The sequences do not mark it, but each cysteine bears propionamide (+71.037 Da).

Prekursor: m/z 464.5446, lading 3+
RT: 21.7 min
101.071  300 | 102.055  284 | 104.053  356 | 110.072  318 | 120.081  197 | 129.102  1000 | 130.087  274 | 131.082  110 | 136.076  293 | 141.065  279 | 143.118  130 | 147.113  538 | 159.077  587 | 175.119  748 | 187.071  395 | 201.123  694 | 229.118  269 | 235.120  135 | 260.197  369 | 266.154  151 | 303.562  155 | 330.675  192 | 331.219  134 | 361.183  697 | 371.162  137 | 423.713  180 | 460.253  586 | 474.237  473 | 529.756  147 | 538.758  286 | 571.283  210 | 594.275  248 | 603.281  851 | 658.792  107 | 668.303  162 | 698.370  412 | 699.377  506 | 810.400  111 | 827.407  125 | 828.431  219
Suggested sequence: GEEETWEAERR
Match probability: 99%
Calculated monoisotopic mass: 1390.6113 Da
Intensity explained: 36%
Backbone bonds with an ion: 8 of 10
Species: Bos taurus
Measured neutral mass: 1390.612 Da
Residues the ladder does not order: G1-E2, A8-E9
Ion assignments: 603.281 y9(2+), 175.119 y1, 159.077 a2, 474.237 y7(2+), 187.071 b2, 538.758 y8(2+), 102.055 imm(E), 594.275 y9-H2O(2+), 330.675 y5(2+), 423.713 y6(2+), 266.154 y4(2+), 529.756 y8-H2O(2+), 331.219 y2, 658.792 y10-H2O(2+)

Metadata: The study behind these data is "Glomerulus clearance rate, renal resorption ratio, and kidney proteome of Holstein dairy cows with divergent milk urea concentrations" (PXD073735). Sample species: Bos taurus. The sample: strain: German Holstein; material: kidney cortex and medulla; medium: total mixed ration, 15% crude protein. Protease used: trypsin. Measured on Q Exactive HF.